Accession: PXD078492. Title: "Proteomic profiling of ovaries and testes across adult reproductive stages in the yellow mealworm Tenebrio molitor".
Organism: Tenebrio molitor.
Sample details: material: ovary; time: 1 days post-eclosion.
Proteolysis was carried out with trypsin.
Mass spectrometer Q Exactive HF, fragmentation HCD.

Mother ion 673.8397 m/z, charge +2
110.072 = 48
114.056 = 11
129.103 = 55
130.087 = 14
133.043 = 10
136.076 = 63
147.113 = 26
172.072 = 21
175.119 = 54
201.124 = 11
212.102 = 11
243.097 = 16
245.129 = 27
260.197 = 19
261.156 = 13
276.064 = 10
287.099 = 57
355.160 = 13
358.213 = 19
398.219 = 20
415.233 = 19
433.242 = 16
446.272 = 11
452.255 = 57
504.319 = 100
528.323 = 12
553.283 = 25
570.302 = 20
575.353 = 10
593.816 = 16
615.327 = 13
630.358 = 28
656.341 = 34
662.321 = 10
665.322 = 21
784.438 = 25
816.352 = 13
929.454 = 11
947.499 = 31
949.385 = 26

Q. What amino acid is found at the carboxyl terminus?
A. K (lysine).

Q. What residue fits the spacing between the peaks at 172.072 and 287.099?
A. gap=115.027; residue=aspartate (D); residue mass=115.027

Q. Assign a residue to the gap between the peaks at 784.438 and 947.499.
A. The distance between the peaks is 163.061, which fits the residue mass of tyrosine (Y), 163.063.

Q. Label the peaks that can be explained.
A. 147.113: y1 +K; 261.156: y2 +N; 433.242: y4 +TA; 570.302: y5 +H; 784.438: y7 +TL; 947.499: y8 +Y; 172.072: b2 +GN; 287.099: b3 +D; 129.103: y1-H2O; 130.087: y1-NH3; 415.233: y4-H2O; 665.322: precursor-NH3++; 110.072: imm(H); 136.076: imm(Y)

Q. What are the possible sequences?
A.
1) GNDLYTLHTANK - 99%

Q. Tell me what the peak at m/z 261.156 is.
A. The peak at m/z 261.156 is y2: the last 2 residues (NK), charge 1+.